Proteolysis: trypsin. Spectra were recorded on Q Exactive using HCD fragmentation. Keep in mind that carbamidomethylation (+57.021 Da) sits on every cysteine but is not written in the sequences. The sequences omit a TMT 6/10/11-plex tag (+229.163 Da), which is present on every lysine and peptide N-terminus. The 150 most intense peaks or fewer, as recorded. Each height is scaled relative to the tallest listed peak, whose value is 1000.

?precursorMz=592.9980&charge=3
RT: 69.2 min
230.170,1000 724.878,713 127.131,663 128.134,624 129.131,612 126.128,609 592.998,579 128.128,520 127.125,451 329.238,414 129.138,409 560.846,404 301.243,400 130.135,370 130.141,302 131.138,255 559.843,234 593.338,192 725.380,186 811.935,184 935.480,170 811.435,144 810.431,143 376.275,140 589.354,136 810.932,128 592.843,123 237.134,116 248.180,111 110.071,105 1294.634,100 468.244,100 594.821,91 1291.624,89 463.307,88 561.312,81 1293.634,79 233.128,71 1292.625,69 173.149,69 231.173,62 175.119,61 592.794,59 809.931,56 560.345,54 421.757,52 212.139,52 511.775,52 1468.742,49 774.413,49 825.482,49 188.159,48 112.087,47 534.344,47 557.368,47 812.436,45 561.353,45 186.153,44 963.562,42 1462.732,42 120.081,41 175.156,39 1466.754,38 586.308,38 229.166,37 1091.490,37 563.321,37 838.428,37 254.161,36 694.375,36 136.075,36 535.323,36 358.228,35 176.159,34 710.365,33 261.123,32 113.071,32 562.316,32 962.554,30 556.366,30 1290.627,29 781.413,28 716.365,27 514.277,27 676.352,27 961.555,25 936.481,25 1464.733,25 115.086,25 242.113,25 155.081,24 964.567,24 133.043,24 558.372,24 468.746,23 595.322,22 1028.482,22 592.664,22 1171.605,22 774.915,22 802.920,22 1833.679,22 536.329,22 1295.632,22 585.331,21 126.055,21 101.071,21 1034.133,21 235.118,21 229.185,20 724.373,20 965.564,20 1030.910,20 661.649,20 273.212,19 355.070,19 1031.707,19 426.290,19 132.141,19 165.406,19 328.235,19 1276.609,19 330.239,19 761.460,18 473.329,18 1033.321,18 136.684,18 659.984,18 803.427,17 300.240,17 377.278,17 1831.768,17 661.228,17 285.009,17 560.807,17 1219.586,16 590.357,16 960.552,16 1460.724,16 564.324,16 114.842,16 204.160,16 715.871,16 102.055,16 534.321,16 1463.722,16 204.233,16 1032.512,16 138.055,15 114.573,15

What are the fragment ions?
  376.28 y1+
  463.31 y2+
  534.34 y3+
  694.38 y4+
  781.41 y5+
  838.43 y6+
  935.48 y7+
  468.24 y7++
  594.82 y9++
  676.35 y10++
  724.88 y11++
  329.24 b1+
  426.29 b2+
  589.35 b3+
  421.76 b5++
  1171.61 y9-NH3+
  586.31 y9-NH3++
  715.87 y11-H2O++
  716.37 y11-NH3++
  825.48 b5-NH3+
  301.24 a1+
  593.00 parent+++
  242.11 PGS internal
  514.28 PYPR internal
  112.09 imm R-NH3
  133.04 imm C(cam)
  136.08 imm Y
  230.17 cleaved tag
  126.13 reporter ion
  127.13 reporter ion
  127.13 reporter ion
  128.13 reporter ion
  128.13 reporter ion
  129.13 reporter ion
  129.14 reporter ion
  130.14 reporter ion
  130.14 reporter ion
  131.14 reporter ion
  132.14 reporter ion isotope
  231.17 cleaved tag isotope
  330.24 b1+ isotope
  377.28 y1+ isotope
  468.75 y7++ isotope
  590.36 b3+ isotope
  593.34 parent+++ isotope
  595.32 y9++ isotope
  725.38 y11++ isotope
  936.48 y7+ isotope

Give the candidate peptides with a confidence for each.
VPYPRPGSCASK (0.99)

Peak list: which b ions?
b1, b2, b3 and b5.